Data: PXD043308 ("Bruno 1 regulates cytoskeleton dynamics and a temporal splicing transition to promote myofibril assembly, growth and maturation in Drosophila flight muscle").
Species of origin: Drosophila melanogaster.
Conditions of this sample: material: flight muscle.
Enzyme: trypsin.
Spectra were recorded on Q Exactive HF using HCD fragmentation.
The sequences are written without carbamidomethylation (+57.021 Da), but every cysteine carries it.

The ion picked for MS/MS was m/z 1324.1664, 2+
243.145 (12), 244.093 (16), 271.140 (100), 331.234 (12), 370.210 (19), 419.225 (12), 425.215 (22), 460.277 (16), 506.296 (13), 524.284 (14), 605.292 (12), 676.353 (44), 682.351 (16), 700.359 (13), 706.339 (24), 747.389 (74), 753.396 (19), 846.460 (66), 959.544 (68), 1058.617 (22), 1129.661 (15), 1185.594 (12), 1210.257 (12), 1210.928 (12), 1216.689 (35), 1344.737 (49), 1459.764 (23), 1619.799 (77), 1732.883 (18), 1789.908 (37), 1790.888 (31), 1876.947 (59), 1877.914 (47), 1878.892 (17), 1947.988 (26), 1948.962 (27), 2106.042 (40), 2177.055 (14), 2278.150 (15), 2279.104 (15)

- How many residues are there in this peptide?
  The peptide has 28 residues.

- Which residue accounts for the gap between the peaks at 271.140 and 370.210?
  Taking the difference yields 99.070, in agreement with valine (V), residue mass 99.068.

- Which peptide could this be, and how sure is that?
  NGVVTAGTASGICDGASAVIVASEEALK (prob. 99%)

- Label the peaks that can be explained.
  331.234,y3
460.277,y4
676.353,y6
747.389,y7
846.460,y8
959.544,y9
1058.617,y10
1129.661,y11
1216.689,y12
1344.737,y14
1459.764,y15
1619.799,y16
1732.883,y17
1789.908,y18
1876.947,y19
1947.988,y20
2106.042,y22
2177.055,y23
2278.150,y24
271.140,b3
370.210,b4
700.359,b8
524.284,b6-H2O
682.351,b8-H2O
753.396,b9-H2O
243.145,a3
244.093,int(DGA)